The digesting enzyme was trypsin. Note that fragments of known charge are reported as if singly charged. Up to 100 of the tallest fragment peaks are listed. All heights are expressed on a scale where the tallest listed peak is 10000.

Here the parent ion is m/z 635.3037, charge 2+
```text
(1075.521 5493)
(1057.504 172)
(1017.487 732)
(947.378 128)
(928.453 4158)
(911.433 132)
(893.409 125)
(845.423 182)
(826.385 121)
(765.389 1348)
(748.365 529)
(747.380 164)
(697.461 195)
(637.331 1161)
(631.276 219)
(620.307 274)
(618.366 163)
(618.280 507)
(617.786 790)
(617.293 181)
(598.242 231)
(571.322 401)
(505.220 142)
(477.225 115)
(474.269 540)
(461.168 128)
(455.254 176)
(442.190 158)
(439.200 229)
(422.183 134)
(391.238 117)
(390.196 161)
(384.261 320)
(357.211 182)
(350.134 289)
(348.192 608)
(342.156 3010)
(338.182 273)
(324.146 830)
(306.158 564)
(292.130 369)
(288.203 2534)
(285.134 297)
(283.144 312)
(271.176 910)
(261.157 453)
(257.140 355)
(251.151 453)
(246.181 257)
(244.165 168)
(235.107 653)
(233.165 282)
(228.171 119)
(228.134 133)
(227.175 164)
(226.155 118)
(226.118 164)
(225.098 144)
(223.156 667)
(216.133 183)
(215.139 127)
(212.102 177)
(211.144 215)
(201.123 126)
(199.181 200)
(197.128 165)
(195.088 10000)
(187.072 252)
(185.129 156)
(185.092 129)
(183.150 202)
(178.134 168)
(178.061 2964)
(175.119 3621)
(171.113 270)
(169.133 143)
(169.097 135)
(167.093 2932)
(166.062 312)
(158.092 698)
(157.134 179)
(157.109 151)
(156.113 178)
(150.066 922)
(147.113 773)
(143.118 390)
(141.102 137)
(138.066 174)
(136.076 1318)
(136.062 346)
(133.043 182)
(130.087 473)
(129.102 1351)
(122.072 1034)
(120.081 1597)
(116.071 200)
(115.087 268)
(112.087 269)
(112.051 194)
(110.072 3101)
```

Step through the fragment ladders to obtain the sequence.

The precursor's neutral mass is 1268.593 Da, given m/z 635.3037 and charge 2+.

y ladder from the C-terminus, baseline water + proton = 19.018:
y1 175.119: +156.101 = R
y2 288.203: +113.084 = L/I
y 474.269: +186.066 = tentatively W, or A + D, or E + G, order unknown
y 637.331: +163.062 = Y
y 765.389: +128.058 = Q
y 928.453: +163.064 = Y
y 1075.521: +147.068 = F
Whole peptide (MH+) minus the last y ion: 194.08 = tentatively G + H, order unknown

b-ion ladder, read starting at the N-terminus, from a single proton (1.007):
b2 195.088: +194.081 = tentatively G + H, order unknown
b3 342.156: +147.068 = F
b4 505.220: +163.064 = Y

These singly charged ions give only part of the sequence: [gap 194.081]FYQY[gap 186.066]LR. L is written for L/I.

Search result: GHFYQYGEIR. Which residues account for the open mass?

Gap 194.081 -> GH (194.080)
Gap 186.066 -> GE (186.064)
The peptide's calculated mass is 1268.594 Da.

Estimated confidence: very high, 99%
Peak labels: 175.119 (y1), 288.203 (y2), 474.269 (y4), 637.331 (y5), 765.389 (y6), 928.453 (y7), 1075.521 (y8), 195.088 (b2), 342.156 (b3), 505.220 (b4), 157.109 (y1-H2O), 158.092 (y1-NH3), 271.176 (y2-NH3), 620.307 (y5-NH3), 747.380 (y6-H2O), 748.365 (y6-NH3), 911.433 (y7-NH3), 1057.504 (y8-H2O), 324.146 (b3-H2O), 167.093 (a2), 477.225 (a4), 187.072 (internal-GE), 257.140 (internal-HF-CO), 285.134 (internal-HF), 292.130 (internal-YQ), 350.134 (internal-YGE), 439.200 (internal-FYQ), 110.072 (H immonium), 112.087 (R-NH3 immonium), 120.081 (F immonium), 136.076 (Y immonium)